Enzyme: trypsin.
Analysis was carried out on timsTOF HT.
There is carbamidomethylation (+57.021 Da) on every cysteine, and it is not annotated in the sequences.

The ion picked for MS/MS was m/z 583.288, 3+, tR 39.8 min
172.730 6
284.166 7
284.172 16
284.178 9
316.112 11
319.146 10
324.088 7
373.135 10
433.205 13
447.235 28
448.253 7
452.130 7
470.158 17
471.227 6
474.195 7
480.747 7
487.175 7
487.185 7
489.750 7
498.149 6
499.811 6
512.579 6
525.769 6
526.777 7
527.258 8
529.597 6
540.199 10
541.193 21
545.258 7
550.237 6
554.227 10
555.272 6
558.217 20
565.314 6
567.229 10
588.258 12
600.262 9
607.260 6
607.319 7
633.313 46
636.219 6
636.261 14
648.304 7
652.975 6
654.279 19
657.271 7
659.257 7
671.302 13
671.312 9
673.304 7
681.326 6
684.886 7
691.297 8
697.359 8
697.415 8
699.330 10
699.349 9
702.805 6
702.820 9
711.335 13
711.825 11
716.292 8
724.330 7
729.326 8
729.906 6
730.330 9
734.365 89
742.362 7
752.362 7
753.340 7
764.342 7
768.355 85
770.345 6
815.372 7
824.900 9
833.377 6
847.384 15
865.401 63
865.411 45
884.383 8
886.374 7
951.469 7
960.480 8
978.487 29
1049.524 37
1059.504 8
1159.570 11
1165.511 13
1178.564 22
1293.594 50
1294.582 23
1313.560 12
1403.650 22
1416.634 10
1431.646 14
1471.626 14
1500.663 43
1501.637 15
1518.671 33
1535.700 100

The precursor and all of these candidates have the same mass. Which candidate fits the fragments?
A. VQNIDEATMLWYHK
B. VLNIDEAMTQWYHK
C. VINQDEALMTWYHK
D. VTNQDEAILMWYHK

Best fit: C
The b and y ions that match come to 10 for A, 7 for B, 16 for C and 5 for D.

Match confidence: very strong, 99%
Annotation: y_12 at 1535.700, y_5 at 734.365, y_12^2 at 768.355, y_6 at 865.401, y_10 at 1293.594, y_4 at 633.313, y_8 at 1049.524, y_12-NH3 at 1518.671, y_7 at 978.487, y_3 at 447.235, y_11-H2O at 1403.650, y_9 at 1178.564, y_2 at 284.172, y_6-H2O at 847.384, y_6^2 at 433.205, y_11^2 at 711.335, TWYH internal at 588.258, DEA internal at 316.112, QDE internal at 373.135, b_6 at 699.330, y_11-NH3^2 at 702.820, y_13^2 at 824.900, y_7-H2O at 960.480, b_7-H2O at 752.362, y_7^2 at 489.750, b_7-NH3 at 753.340, y_7-H2O^2 at 480.747, NQDE internal at 487.175, b_6-H2O at 681.326